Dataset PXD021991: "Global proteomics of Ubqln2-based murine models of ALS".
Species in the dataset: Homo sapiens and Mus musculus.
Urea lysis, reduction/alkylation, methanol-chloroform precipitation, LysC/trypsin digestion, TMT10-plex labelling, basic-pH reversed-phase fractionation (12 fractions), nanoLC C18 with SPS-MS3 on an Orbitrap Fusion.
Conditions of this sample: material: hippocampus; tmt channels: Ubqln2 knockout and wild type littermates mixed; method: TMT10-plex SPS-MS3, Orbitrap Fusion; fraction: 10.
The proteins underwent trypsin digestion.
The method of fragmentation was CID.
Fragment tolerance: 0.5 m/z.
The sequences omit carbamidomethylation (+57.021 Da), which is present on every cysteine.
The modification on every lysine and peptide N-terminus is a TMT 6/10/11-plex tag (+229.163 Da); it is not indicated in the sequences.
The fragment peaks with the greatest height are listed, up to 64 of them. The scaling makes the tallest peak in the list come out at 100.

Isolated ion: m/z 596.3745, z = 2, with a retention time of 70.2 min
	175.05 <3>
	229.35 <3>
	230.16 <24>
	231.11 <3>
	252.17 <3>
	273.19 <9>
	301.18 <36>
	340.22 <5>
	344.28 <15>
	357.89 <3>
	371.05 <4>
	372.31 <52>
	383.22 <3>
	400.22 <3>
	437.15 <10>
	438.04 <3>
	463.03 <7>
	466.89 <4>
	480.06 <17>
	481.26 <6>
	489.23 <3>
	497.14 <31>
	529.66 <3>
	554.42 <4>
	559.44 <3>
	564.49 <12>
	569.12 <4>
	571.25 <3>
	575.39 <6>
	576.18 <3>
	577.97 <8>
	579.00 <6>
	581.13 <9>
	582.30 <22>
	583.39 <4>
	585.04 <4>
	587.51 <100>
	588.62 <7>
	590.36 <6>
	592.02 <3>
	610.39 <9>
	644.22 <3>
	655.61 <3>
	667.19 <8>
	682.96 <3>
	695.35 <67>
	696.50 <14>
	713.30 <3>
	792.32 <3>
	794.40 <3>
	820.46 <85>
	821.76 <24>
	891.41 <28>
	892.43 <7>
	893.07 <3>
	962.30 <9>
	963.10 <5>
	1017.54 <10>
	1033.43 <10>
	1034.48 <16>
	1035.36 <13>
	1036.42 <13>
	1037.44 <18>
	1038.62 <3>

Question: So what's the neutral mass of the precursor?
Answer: Applying (m/z − 1.00728) × 2 yields 1190.734 Da.

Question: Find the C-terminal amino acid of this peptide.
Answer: Arginine, i.e. R.

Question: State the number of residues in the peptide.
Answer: 10 residues in total.

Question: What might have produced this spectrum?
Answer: AAPLLPPGAR, 99%

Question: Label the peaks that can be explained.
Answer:
175.05 y1
400.22 y4
497.14 y5
610.39 y6
820.46 y8
891.41 y9
301.18 b1
372.31 b2
582.30 b4
695.35 b5
792.32 b6
1017.54 b9
383.22 y4-NH3
273.19 a1
344.28 a2
587.51 precursor-H2O++
583.39 b4 13C
696.50 b5 13C
892.43 y9 13C

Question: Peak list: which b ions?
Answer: b1, b2, b4, b5, b6 and b9.